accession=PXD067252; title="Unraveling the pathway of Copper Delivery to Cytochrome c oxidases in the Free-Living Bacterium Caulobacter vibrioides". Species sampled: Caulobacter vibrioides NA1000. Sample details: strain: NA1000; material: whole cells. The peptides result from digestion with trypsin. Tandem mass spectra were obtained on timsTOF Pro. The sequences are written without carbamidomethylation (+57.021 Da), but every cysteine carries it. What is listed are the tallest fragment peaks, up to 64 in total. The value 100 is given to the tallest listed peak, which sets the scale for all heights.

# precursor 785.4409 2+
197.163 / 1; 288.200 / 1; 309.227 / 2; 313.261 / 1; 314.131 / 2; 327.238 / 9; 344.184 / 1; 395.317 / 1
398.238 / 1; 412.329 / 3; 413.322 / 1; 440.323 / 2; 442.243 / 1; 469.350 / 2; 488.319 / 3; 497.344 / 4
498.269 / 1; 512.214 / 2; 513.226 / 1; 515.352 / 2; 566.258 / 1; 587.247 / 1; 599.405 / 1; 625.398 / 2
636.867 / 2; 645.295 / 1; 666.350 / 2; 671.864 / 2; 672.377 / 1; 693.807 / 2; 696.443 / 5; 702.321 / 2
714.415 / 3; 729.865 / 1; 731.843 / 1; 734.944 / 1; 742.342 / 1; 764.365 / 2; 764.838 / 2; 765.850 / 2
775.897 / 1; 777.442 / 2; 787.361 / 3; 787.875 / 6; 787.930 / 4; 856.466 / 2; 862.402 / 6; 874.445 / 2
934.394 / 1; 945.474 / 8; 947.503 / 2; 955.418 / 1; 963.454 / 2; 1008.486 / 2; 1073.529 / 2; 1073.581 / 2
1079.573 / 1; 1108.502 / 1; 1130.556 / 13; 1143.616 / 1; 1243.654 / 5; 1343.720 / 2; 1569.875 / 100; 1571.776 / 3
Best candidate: KVVIGGAACPESIIR
Conf.: confident
Mods: only the fixed ones; Formula: C68H120N20O20S; Error: -2.3 ppm; Matched intensity: 67%; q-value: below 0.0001; Precursor neutral mass: 1568.867 Da; Order not fixed by the main ion series: K1-V2, G6-A7, P10-E11, S12-I13, I14-R15
Labelled peaks: 288.200 [y2], 309.227 [b3-18], 327.238 [b3], 412.329 [a4], 440.323 [b4], 469.350 [a5], 488.319 [y4], 497.344 [b5], 625.398 [b7], 671.864 [y13(2+)], 696.443 [b8], 714.415 [y6], 856.466 [b9], 874.445 [y7], 945.474 [y8], 1073.529 [y10], 1130.556 [y11], 1243.654 [y12], 1569.875 [precursor]